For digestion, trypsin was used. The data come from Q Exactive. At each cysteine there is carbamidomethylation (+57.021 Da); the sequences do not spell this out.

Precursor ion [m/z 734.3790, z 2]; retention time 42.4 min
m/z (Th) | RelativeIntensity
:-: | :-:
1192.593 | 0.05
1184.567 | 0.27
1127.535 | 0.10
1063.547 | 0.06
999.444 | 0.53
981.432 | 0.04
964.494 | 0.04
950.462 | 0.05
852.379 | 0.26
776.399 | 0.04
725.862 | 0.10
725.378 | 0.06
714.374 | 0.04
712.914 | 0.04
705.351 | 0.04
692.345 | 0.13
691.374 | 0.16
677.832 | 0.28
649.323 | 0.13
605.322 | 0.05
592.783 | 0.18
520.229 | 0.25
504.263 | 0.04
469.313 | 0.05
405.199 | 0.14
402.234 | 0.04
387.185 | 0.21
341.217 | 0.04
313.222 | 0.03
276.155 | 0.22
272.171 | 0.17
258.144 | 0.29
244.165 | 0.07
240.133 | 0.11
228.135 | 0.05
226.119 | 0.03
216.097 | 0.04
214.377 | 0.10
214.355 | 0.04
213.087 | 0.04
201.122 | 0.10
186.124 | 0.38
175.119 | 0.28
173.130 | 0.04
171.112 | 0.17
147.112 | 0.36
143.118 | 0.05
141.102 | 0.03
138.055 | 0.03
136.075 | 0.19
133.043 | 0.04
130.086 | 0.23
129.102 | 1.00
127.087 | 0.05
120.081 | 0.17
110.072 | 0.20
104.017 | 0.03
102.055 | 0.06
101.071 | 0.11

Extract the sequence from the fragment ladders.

The 2+ precursor ion, m/z 734.3790, has neutral mass 1466.743 Da.

The y-ion series, read from the C-terminus, with a start of 19.018 (water plus a proton):
y1 147.112: +128.094 = K
y2 276.155: +129.043 = E
y3 405.199: +129.044 = E
y4 504.263: +99.064 = V
y5 605.322: +101.059 = T
y6 692.345: +87.023 = S
y7 852.379: +160.034 = C(+57.02)
y8 999.444: +147.065 = F
y9 1127.535: +128.091 = K
y10 1184.567: +57.032 = G
From the last y ion up to MH+: 283.18 = a gap of unknown composition

The b ladder begins at 1.007 (a proton) and is read from the N-terminus:
b2 171.112: +170.105 = perhaps A + V, or G + L/I (order unknown)
b4 341.217: +170.105 = perhaps A + V, or G + L/I (order unknown)
b5 469.313: +128.096 = K
b7 776.399: +307.086 = perhaps C(+57.02) + F, or C(+57.02) + M(+15.99) (order unknown)
b9 964.494: +188.095 = perhaps S + T (order unknown)
b10 1063.547: +99.053 = V
b11 1192.593: +129.046 = E
Subtract the last b ion from the whole peptide (MH+, less water): 257.15 = perhaps E + K, or R + T (order unknown)

Given the precursor mass, the b ion at 171.112 and the y ion at 1184.567 break bonds that are 113.08 apart: L/I

These steps get as far as [170.105]LGKFCSTVEEK, leaving the gaps open. Read L as L or I.

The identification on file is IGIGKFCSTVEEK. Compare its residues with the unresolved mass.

170.105: IG, 170.106 by calculation
Peptide mass: 1466.744 Da (calculated).

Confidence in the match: firm, 99%
What each peak is: 102.06 = imm. E, 120.08 = imm. F, 129.10 = y1-18, 130.09 = y1-17, 133.04 = imm. C(cam), 143.12 = a2, 147.11 = y1, 171.11 = b2, 173.13 = int. TV-28, 186.12 = int. GK, 201.12 = int. TV, 228.14 = int. GIG, 258.14 = y2-18, 276.16 = y2, 313.22 = a4, 341.22 = b4, 387.19 = y3-18, 405.20 = y3, 469.31 = b5, 504.26 = y4, 592.78 = y10^2, 605.32 = y5, 649.32 = y11^2, 677.83 = y12^2, 692.35 = y6, 725.38 = precursor-18^2, 725.86 = precursor-17^2, 776.40 = b7, 852.38 = y7, 964.49 = b9, 981.43 = y8-18, 999.44 = y8, 1063.55 = b10, 1127.54 = y9, 1184.57 = y10, 1192.59 = b11